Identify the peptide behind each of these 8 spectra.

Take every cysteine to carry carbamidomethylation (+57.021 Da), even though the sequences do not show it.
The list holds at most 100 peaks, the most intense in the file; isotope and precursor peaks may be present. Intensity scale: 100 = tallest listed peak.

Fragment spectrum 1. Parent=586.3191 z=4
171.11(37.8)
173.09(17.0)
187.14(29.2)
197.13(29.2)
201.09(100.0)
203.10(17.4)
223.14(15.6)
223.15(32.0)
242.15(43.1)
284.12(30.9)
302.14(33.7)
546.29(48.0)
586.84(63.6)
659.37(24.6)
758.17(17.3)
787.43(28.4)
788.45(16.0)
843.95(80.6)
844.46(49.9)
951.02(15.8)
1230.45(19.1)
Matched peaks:
546.29: y5
659.37: y6
787.43: y7
843.95: y15++
951.02: y17++
242.15: b3
284.12: int(AET-H2O)
302.14: int(AET)
Interpretation: AAVAETLSAIKDEQKQLAEQAK
Posterior probability: 90%
Alternative assignments: none
Modified residues: none
Error: -0.7 ppm
Protein's organism: Nitrososphaera viennensis

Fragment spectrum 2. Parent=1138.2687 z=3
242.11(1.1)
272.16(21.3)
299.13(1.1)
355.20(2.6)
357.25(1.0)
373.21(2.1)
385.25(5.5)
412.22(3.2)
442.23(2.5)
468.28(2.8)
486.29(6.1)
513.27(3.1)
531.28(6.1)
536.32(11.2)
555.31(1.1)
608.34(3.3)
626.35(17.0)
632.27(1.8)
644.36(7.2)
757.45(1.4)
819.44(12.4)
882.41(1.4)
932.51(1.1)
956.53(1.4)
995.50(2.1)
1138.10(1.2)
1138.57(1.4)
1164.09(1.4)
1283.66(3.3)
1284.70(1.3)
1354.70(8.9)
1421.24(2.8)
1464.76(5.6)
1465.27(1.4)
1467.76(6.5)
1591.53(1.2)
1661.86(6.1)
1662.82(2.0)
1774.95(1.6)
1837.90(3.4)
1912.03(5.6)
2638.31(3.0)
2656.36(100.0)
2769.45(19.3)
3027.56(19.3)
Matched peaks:
536.32: y4
819.44: y7
932.51: y8
1283.66: y11
1354.70: y12
1467.76: y13
1661.86: y15
1774.95: y16
1912.03: y17
2656.36: y24
2769.45: y25
272.16: b3
385.25: b4
486.29: b5
644.36: b7
757.45: b8
2638.31: y24-H2O
468.28: b5-H2O
555.31: b6-H2O
626.35: b7-H2O
357.25: a4
373.21: int(ITSA)
632.27: int(PYANGE)
Interpretation: SAIITSALPYANGEIHLGHIASTYLPADIFTR
Posterior probability: 90%
Alternative assignments: none
Modified residues: none
Error: +0.5 ppm
Protein's organism: Nitrososphaera viennensis

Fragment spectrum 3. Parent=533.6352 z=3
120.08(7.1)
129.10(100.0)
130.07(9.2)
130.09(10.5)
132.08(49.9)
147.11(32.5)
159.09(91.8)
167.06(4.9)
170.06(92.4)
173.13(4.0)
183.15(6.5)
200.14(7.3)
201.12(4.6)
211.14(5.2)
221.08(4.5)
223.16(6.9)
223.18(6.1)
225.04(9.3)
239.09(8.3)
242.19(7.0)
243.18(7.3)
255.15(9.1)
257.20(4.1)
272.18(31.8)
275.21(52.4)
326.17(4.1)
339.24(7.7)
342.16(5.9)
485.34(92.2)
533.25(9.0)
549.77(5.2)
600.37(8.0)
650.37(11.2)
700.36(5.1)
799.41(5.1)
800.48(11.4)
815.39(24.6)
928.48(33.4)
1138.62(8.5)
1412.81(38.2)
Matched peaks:
147.11: y1
275.21: y2
485.34: y4
243.18: y4++
600.37: y5
800.48: y7
650.37: y11++
1412.81: y12
799.41: b6
129.10: y1-H2O
130.09: y1-NH3
257.20: y2-H2O
342.16: b5-NH3++
272.18: a2
173.13: int(SL-CO)
183.15: int(PI-CO)
201.12: int(SL)
211.14: int(PI)
242.19: int(IK)
326.17: int(LDP)
339.24: int(PIK)
159.09: W immonium
Interpretation: WLDREVSLDPIKK
Posterior probability: 99%
Alternative assignments: none
Modified residues: none
Error: +0.6 ppm
Protein's organism: Nitrososphaera viennensis

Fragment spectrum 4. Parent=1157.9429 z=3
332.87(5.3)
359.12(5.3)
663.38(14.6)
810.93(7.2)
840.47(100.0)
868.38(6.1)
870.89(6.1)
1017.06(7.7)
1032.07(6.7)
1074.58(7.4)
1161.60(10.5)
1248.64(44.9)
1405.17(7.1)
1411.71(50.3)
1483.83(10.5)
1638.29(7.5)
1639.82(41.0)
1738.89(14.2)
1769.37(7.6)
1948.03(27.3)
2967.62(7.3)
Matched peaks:
840.47: y7
1074.58: y9
1161.60: y10
1248.64: y11
1411.71: y12
1639.82: y14
1738.89: y15
663.38: b6
810.93: b14++
1948.03: b17
Interpretation: LAIDHLIQELHAEHLVDIYSSSFPPQVMIR
Posterior probability: 90%
Alternative assignments: none
Modified residues: none
Error: +1.4 ppm
Protein's organism: Nitrososphaera viennensis

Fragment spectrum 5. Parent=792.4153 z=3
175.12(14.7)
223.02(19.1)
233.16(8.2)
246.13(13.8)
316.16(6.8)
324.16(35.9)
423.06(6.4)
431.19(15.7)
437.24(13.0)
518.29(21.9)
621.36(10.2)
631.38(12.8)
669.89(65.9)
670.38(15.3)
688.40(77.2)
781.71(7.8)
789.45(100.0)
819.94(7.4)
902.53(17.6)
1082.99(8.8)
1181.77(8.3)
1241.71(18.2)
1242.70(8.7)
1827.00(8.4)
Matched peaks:
175.12: y1
518.29: y4
631.38: y5
688.40: y6
789.45: y7
902.53: y8
1241.71: y11
621.36: y11++
669.89: y12++
670.38: y6-H2O
233.16: a2
324.16: int(PPE)
431.19: int(PAFD)
437.24: int(PPEL)
Interpretation: IFNPAFDMTPPELITGIITER
Posterior probability: 90%
Alternative assignments: none
Modified residues: none
Error: -0.1 ppm
Protein's organism: Nitrososphaera viennensis

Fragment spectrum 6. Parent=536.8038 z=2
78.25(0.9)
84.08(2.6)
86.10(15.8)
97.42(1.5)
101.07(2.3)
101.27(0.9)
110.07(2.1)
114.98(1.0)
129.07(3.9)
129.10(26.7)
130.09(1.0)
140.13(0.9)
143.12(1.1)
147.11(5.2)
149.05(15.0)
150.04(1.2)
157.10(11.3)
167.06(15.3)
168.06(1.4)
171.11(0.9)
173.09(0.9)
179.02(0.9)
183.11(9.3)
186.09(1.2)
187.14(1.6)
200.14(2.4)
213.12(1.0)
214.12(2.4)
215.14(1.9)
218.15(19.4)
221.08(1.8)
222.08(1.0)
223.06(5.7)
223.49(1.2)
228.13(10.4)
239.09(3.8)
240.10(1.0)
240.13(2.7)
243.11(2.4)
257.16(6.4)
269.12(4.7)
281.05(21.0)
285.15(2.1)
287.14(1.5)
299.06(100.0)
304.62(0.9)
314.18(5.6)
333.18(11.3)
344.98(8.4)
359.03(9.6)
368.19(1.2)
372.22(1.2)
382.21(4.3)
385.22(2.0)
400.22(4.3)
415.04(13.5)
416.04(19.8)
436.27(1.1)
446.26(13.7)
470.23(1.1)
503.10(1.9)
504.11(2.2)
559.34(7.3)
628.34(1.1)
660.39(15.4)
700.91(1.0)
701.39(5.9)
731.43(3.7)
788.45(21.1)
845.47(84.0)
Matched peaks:
147.11: y1
218.15: y2
333.18: y3
446.26: y4
559.34: y5
660.39: y6
731.43: y7
788.45: y8
845.47: y9
129.07: b2
228.13: b3
285.15: b4
129.10: y1-H2O
130.09: y1-NH3
101.07: a2
200.14: a3
257.16: a4
186.09: int(GGA)
214.12: int(GVG)
287.14: int(GGAT)
84.08: K-NH3 immonium
86.10: L/I immonium
Interpretation: AGVGGATILDAK
Posterior probability: 99%
Alternative assignments: none
Modified residues: none
Error: +0.6 ppm
Protein's organism: Nitrososphaera viennensis

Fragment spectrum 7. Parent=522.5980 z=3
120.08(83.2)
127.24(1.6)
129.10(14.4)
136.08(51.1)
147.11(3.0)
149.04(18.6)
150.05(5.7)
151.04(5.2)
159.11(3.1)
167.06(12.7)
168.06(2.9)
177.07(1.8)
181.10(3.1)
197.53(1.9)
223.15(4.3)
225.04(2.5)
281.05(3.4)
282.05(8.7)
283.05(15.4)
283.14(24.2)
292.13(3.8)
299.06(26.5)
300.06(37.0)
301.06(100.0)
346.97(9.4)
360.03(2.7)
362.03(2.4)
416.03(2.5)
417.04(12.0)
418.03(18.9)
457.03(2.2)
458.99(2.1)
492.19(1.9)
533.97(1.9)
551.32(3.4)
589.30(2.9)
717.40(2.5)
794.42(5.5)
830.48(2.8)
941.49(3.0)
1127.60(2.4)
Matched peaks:
147.11: y1
551.32: y4
794.42: y6
941.49: y7
1127.60: y9
129.10: y1-H2O
283.14: a2
120.08: F immonium
136.08: Y immonium
Interpretation: FYQSVFGWKFEK
Posterior probability: 90%
Alternative assignments: none
Modified residues: none
Error: +0.5 ppm
Protein's organism: Nitrososphaera viennensis

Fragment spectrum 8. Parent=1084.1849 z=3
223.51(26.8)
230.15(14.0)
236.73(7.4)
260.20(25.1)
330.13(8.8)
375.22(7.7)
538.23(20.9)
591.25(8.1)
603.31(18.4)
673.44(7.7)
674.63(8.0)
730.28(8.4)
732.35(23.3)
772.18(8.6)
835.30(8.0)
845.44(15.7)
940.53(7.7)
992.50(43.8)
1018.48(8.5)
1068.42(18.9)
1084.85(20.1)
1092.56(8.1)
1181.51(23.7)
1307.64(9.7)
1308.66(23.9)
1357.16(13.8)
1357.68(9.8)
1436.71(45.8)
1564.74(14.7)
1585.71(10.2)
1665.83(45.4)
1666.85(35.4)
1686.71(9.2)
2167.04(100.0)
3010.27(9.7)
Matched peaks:
260.20: y2
375.22: y3
603.31: y5
732.35: y6
845.44: y7
992.50: y8
1307.64: y11
1436.71: y12
1665.83: y14
1357.16: y25++
330.13: b3
538.23: b5
1068.42: b11
1181.51: b12
591.25: b12++
1585.71: b16
230.15: int(TK)
1666.85: y14 isotope
Interpretation: EAEAHGASDAEIYAAVTKESEVFIENNDLK
Posterior probability: 90%
Alternative assignments: none
Modified residues: none
Error: +0.5 ppm
Protein's organism: Nitrososphaera viennensis

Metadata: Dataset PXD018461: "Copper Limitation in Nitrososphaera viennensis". The sample derives from Nitrososphaera viennensis EN76. Biomass filtered, bead-beating lysis, TRIzol protein extraction, methanol/acetone wash, in-solution Lys-C/trypsin digestion, desalting; 0.5 µg peptides on EASY-Spray C18, label-free DDA HCD on Q Exactive Plus. Enzyme used for proteolysis: trypsin. Instrument used: Q Exactive Plus. The software merged each recognised isotope cluster into one peak at charge 1.